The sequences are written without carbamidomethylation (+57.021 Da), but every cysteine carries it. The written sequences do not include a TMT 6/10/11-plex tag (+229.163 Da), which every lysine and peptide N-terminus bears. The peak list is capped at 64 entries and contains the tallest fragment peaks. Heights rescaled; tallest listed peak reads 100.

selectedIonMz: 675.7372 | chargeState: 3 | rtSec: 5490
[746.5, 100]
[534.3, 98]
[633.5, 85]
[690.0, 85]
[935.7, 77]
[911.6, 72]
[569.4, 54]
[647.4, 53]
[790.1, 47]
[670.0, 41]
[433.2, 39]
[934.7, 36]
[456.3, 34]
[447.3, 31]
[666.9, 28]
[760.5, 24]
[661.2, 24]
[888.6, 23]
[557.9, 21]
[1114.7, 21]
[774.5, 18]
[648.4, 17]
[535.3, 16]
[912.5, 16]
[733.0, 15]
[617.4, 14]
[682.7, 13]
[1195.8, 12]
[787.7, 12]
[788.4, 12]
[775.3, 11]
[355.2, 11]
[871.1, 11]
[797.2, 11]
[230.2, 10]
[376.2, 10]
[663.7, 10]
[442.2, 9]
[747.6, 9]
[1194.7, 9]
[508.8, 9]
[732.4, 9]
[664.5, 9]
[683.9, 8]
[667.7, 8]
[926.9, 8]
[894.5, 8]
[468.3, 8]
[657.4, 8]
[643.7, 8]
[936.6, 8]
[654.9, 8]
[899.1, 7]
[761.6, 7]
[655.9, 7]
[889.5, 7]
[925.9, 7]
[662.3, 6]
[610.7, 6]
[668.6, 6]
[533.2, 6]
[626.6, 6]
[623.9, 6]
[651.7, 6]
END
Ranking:
  RQLFHPEQLITGK, 0.80
  RQIFHPEQLITGK, 0.15
Mass alone cannot separate the I and L versions.
Measured neutral mass: 2024.190 Da
Annotated peaks (top candidate): 376.2 y_1+; 433.2 y_2+; 534.3 y_3+; 647.4 y_4+; 760.5 y_5+; 888.6 y_6+; 1114.7 y_8+; 557.9 y_8++; 626.6 y_9++; 774.5 b_4+; 911.6 b_5+; 456.3 b_5++; 569.4 b_7++; 633.5 b_8++; 690.0 b_9++; 746.5 b_10++; 797.2 b_11++; 617.4 y_9-H2O++; 894.5 b_5-NH3+; 788.4 b_11-NH3++ or b_11-H2O++; 670.0 precursor-H2O+++; 535.3 y_3+ M+1; 648.4 y_4+ M+1; 761.6 y_5+ M+1; 775.3 b_4+ M+1; 889.5 y_6+ M+1; 912.5 b_5+ M+1

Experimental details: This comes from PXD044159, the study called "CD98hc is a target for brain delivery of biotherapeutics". This sample is of Homo sapiens origin. Peptides were produced with trypsin as the protease. Setup: Orbitrap Fusion, CID. MS2 resolution: low (0.5 m/z tolerance).